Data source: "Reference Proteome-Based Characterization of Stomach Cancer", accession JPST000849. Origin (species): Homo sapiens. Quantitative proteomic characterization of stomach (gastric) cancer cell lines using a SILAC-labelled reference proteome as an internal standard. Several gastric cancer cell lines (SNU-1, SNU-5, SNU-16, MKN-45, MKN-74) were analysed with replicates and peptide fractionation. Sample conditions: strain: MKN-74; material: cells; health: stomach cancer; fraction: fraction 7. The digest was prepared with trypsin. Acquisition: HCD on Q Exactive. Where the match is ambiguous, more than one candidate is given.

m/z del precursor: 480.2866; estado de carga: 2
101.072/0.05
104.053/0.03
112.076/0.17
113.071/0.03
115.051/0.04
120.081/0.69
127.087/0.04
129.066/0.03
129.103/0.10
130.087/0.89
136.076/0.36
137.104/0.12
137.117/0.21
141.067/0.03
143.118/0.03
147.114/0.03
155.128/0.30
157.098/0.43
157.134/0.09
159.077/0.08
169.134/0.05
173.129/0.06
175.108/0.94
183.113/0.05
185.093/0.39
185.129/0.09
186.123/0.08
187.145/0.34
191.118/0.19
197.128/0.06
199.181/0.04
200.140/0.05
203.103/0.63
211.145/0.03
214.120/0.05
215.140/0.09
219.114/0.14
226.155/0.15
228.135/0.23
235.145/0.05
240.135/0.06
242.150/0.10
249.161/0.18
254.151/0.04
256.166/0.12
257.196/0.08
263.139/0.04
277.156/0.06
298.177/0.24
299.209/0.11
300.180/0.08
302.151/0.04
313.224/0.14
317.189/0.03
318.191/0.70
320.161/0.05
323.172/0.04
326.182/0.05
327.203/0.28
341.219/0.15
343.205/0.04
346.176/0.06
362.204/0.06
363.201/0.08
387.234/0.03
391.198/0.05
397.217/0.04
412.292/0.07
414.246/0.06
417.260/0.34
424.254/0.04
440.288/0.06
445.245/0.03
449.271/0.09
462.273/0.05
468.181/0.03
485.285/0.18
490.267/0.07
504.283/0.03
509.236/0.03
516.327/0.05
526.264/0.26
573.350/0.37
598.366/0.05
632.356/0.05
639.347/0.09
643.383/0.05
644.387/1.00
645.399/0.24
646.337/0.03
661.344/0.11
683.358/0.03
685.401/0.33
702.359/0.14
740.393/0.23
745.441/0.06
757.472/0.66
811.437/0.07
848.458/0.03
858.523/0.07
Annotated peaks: 644.39 is y5 | 318.19 is y2 | 136.08 is imm. Y | 187.15 is a2 | 417.26 is y3 | 155.13 is y1 | 327.20 is internal-LNV | 298.18 is b3-H2O | 137.12 is y1-H2O | 215.14 is b2 | 300.18 is y2-H2O | 490.27 is internal-LNVY | 858.52 is y7 | 745.44 is y6 | 197.13 is b2-H2O
Call: TITLNVYK[+8.0142]
Certainty: 99%
Alternative assignments: none found
Formula: C38[13C]6H74N8[15N]2O13
Monoisotopic mass: 958.5579 Da
Error: +0.8 ppm
Matched intensity: 27%
Organism: Homo sapiens
Observed mass: 958.559 Da